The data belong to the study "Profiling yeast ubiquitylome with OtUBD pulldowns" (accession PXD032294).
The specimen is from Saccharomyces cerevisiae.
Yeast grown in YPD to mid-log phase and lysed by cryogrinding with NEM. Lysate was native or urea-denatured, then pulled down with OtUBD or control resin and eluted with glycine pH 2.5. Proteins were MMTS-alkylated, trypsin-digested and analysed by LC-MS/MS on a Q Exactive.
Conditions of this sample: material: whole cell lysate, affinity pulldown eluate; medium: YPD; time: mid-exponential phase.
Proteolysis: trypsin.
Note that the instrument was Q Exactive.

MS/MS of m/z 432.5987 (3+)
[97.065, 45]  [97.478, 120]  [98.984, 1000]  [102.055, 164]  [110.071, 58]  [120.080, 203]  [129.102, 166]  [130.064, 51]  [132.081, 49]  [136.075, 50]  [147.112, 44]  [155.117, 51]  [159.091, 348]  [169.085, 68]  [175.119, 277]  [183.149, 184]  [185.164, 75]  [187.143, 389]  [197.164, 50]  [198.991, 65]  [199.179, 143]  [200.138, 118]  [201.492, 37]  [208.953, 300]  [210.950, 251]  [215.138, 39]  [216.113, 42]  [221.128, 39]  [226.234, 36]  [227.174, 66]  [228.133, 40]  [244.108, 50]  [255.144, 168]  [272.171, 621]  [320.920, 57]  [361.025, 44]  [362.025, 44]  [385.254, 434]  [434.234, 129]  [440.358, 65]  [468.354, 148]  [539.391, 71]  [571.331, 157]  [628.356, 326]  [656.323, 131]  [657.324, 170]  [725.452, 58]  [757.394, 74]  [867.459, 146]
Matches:
1) KILIAEGWIPR	very high
Modifications: none; Formula: C62H102N16O14; Precursor error: -1.4 ppm; Explained intensity: 39%; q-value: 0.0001; Observed mass: 1294.774 Da; Order taken from the database: K1-I4
Assignments:
immonium E 102.055
immonium W 159.091
y1 175.119
y2-NH3 255.144
y2 272.171
y3 385.254
a4 440.358
b4 468.354
b5 539.391
y4 571.331
y5 628.356
b7 725.452
y6 757.394